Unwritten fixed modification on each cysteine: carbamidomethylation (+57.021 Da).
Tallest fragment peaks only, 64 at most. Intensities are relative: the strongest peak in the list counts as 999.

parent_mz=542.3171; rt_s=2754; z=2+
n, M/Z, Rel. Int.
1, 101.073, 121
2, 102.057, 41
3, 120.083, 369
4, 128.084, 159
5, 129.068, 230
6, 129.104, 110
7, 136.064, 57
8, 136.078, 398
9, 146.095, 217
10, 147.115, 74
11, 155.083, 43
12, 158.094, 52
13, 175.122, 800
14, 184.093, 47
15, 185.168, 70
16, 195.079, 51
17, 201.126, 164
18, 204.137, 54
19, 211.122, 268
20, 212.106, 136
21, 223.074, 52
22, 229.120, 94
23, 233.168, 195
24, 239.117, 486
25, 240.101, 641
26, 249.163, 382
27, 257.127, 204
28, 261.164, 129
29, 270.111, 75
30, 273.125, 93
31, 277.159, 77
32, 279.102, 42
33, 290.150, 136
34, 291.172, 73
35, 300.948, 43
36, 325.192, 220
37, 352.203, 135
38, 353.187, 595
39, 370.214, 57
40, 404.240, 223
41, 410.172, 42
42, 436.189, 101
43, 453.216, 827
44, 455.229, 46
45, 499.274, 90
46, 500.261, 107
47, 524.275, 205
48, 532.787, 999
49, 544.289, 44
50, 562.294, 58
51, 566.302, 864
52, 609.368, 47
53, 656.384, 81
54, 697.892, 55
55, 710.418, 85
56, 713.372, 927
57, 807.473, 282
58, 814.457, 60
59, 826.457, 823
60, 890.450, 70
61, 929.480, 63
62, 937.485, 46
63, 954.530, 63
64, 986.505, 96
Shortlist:
1. IYPTSYLVK: 90%
Chemical formula: C53H82N10O14
Precursor mass error: +17.0 ppm
Share of listed intensity explained: 13%
Cleavages seen: 5 of 8
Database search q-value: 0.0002
Protein's organism: Brochothrix thermosphacta
Observed mass: 1082.620 Da
Residues the ladder does not order: I1-Y2, Y6-V8
Peaks accounted for:
136.078	immonium Y
249.163	a(2)
807.473	y(7)
404.240	y(7) 2+
129.104	y(1)-H2O
710.418	y(6)
277.159	b(2)
147.115	y(1)
562.294	b(5)
609.368	y(5)
544.289	b(5)-H2O

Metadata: Sample details: material: bacterial cells; medium: meat simulation medium; time: exponential growth phase. Digest: trypsin. Instrument used: Q Exactive HF-X. Fragmentation used: HCD.